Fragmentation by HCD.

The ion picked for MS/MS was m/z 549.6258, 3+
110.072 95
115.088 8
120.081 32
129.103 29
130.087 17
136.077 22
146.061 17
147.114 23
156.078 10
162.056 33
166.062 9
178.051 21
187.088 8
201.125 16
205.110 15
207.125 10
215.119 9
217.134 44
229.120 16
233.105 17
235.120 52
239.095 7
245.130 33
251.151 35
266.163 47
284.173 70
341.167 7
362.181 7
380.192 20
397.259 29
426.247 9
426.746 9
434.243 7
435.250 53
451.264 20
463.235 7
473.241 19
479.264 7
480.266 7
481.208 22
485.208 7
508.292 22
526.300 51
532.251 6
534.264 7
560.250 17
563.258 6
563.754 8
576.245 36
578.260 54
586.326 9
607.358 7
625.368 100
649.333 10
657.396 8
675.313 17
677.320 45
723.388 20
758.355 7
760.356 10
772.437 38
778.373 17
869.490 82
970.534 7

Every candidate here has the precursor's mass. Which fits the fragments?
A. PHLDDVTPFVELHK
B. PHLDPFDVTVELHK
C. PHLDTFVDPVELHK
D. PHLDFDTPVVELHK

Candidate A. Matched b and y ion counts: 14 for A, 7 for B, 7 for C and 7 for D.

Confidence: 0.99
Labelled peaks: 110.072 -> imm(H); 120.081 -> imm(F); 129.103 -> y1-H2O; 130.087 -> y1-NH3; 147.114 -> y1; 201.125 -> internal VT; 207.125 -> a2; 217.134 -> internal PF-CO; 229.120 -> internal LD; 235.120 -> b2; 245.130 -> internal PF; 251.151 -> internal HL; 266.163 -> y2-H2O; 284.173 -> y2; 362.181 -> internal ELH-H2O; 380.192 -> internal ELH; 397.259 -> y3; 426.247 -> y7-H2O^2; 426.746 -> y7-H2O^2+i; 435.250 -> y7^2; 463.235 -> b4; 473.241 -> internal PFVE; 479.264 -> internal VELH; 481.208 -> internal HLDD; 508.292 -> y4-H2O; 526.300 -> y4; 560.250 -> b5-H2O; 578.260 -> b5; 586.326 -> internal PFVEL; 607.358 -> y5-H2O; 625.368 -> y5; 649.333 -> a6; 677.320 -> b6; 723.388 -> internal PFVELH; 760.356 -> b7-H2O; 772.437 -> y6; 778.373 -> b7; 869.490 -> y7; 970.534 -> y8